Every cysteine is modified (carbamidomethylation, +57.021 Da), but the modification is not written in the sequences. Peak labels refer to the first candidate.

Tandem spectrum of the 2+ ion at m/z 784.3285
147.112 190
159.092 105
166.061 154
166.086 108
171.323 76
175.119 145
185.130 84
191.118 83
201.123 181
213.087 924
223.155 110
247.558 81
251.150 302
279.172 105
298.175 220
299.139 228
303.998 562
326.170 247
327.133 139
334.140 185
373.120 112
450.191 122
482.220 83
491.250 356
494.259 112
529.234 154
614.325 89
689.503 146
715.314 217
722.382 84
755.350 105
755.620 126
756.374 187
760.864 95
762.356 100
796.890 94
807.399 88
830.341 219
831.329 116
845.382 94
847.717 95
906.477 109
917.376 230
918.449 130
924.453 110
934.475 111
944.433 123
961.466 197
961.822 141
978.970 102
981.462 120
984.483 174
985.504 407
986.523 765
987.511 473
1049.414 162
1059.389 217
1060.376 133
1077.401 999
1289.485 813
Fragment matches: 1077.401 b8 | 1289.485 b10 | 491.250 y4 | 326.170 internal-PDI | 917.376 b7 | 830.341 b6 | 715.314 b5 | 1059.389 b8-18 | 1049.414 a8 | 529.234 b4 | 1060.376 b8-17 | 450.191 b7-18^2 | 373.120 internal-CPD | 166.086 y1 | 159.092 immonium W | 279.172 y2
Candidate sequences:
#1 ERQDWDSCPDIF - 0.99
PTMs: only the fixed ones | Intensity explained: 34% | Cleavages seen: 7 of 11 | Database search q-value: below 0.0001 | Taxon: Bos taurus | Order taken from the database: E1-D4, P9-D10

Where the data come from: The biological source of the sample is Bos taurus. Sample details: material: hypothalamic arcuate nucleus. Proteolysis was carried out with trypsin. MS instrument: Q Exactive HF | fragmentation: HCD.